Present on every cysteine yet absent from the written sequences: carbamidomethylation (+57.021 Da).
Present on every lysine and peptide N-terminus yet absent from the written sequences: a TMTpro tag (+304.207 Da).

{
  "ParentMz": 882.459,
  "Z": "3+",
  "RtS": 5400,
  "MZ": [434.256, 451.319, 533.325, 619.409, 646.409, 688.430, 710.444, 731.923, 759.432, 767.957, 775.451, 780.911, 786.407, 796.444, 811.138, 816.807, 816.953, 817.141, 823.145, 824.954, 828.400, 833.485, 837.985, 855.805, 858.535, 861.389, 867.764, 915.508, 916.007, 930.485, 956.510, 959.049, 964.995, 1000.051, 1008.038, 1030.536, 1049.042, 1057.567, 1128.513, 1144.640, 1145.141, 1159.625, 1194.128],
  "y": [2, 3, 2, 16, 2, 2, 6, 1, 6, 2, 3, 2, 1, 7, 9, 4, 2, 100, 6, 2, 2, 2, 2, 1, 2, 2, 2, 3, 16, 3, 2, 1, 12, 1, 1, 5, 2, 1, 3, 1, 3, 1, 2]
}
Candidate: EVIEAS(ph)DKEGLS(ph)PAK (prob. 99%)
Calculated mass: 2644.3584 Da; Share of listed intensity explained: 37%; Bond coverage: 11 of 14; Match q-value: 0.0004; Order taken from the database: A5-S6, G10-L11, P13-A14
Matched peaks: 451.319 -> y1 | 619.409 -> y3 | 786.407 -> y4 | 956.510 -> y6 | 759.432 -> y8^2 | 816.953 -> y9^2 | 434.256 -> b1 | 533.325 -> b2 | 646.409 -> b3 | 775.451 -> b4 | 1128.513 -> b7 | 780.911 -> b8^2 | 930.485 -> b11^2 | 688.430 -> y4-H3PO4 | 858.535 -> y6-H3PO4 | 710.444 -> y8-H3PO4^2 | 767.957 -> y9-H3PO4^2 | 1008.038 -> y13-H3PO4^2 | 1057.567 -> y14-H3PO4^2 | 915.508 -> b6-H3PO4 | 1030.536 -> b7-H3PO4 | 731.923 -> b8-H3PO4^2 | 796.444 -> b9-H3PO4^2 | 824.954 -> b10-H3PO4^2 | 964.995 -> b12-H3PO4^2 | 1049.042 -> b14-H3PO4^2

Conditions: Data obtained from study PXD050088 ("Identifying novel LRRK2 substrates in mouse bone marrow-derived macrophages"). The sample is from Mus musculus. enzyme=trypsin. Mass spectrometer: Orbitrap Eclipse. Fragmentation method: CID.